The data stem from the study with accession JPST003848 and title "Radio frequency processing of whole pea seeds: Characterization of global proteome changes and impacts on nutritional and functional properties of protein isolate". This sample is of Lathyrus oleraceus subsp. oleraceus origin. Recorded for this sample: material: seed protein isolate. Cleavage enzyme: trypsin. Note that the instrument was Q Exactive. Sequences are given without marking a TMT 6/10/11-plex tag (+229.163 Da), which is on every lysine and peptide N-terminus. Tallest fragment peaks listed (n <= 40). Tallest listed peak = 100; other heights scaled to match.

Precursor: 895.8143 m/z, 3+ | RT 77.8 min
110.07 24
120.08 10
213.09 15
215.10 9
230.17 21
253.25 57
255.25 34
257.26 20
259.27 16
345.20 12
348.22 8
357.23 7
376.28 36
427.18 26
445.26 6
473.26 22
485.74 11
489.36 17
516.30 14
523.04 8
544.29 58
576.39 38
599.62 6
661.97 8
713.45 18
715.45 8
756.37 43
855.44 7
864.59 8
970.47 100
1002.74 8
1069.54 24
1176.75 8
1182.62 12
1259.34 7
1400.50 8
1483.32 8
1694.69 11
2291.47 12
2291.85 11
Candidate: DQAPDVDVLLADADGTFHSIK (confidence 99%)
Formula: C113[13C]8H191N27[15N]2O39
Calculated mass: 2684.4063 Da
Precursor mass error: +5.5 ppm
Matched intensity: 68%
Cleavages seen: 12 of 20
Residues whose order the peaks leave open: P4-D5, L10-F17
Peak identities:
m/z 376.28: y1+
m/z 489.36: y2+
m/z 576.39: y3+
m/z 713.45: y4+
m/z 357.23: y4++
m/z 345.20: b1+
m/z 473.26: b2+
m/z 544.29: b3+
m/z 756.37: b5+
m/z 855.44: b6+
m/z 970.47: b7+
m/z 1069.54: b8+
m/z 1182.62: b9+
m/z 348.22: y4-H2O++
m/z 445.26: a2+
m/z 516.30: a3+
m/z 213.09: int. PD
m/z 215.10: int. DV
m/z 427.18: int. PDVD
m/z 110.07: imm. H
m/z 120.08: imm. F
m/z 230.17: whole tag